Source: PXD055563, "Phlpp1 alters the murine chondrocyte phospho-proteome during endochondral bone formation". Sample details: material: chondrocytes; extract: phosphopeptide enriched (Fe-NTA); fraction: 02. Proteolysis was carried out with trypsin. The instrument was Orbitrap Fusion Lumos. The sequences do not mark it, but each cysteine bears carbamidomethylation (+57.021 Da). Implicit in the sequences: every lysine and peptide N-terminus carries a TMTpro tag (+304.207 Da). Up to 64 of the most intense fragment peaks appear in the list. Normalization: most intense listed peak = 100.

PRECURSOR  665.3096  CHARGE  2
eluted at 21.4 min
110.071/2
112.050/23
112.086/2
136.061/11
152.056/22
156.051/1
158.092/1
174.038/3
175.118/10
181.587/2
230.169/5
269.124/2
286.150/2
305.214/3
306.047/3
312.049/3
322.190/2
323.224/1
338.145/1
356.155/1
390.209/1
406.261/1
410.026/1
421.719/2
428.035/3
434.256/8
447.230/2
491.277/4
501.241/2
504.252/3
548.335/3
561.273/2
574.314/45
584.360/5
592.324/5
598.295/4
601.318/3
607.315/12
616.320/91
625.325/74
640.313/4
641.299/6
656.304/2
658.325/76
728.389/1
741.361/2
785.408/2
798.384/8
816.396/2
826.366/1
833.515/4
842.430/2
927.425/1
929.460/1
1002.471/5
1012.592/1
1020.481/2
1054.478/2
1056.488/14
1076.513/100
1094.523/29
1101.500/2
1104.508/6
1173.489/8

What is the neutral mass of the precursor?
The m/z less the proton mass (1.00728), all multiplied by 2, is 1328.605 Da.

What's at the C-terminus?
R (arginine).

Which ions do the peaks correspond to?
  175.118 y1
  390.209 y3
  447.230 y4
  504.252 y5
  561.273 y6
  658.325 y7
  434.256 b1
  491.277 b2
  826.366 b5
  158.092 y1-NH3
  286.150 y2-NH3
  640.313 y7-H2O
  641.299 y7-NH3
  741.361 y8-H3PO4
  798.384 y9-H3PO4
  574.314 b3-H3PO4
  728.389 b5-H3PO4
  785.408 b6-H3PO4
  842.430 b7-H3PO4
  929.460 b8-H3PO4
  406.261 a1
  616.320 precursor-H3PO4²⁺
  656.304 precursor-H2O²⁺
  269.124 int PGGG
  356.155 int PGGGS
  112.086 immonium R-NH3
  305.214 tag ion

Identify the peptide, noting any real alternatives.
1. EGT[Phospho]PGGGSQR: 99%